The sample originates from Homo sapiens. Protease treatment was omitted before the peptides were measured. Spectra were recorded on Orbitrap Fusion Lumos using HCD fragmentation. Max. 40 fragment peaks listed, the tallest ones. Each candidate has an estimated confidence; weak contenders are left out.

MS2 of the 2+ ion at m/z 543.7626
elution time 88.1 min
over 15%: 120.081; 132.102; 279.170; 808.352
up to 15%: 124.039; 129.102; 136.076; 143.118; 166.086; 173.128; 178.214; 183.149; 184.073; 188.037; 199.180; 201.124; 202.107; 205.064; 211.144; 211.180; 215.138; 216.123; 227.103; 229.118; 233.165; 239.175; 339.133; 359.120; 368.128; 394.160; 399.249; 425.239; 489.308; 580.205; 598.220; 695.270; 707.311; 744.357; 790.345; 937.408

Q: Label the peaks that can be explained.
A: 132.102 y1 +L, 279.170 y2 +F, 489.308 y4 +PL, 205.064 b2 +GM(+15.99), 368.128 b3 +Y, 598.220 b5 +ET, 695.270 b6 +P, 808.352 b7 +L, 580.205 b5-H2O, 744.357 b7-CH4SO, 790.345 b7-H2O, 937.408 b8-H2O, 183.149 internal PL-CO, 211.144 internal PL, 394.160 internal YET, 120.081 imm. F, 136.076 imm. Y

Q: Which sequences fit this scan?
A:
  GM(+15.99)YETPLFL (0.99)

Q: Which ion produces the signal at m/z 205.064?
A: The peak at m/z 205.064 is assigned to b2, which represents the first 2 residues (GM), charge 1+.

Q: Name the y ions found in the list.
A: y1, y2 and y4.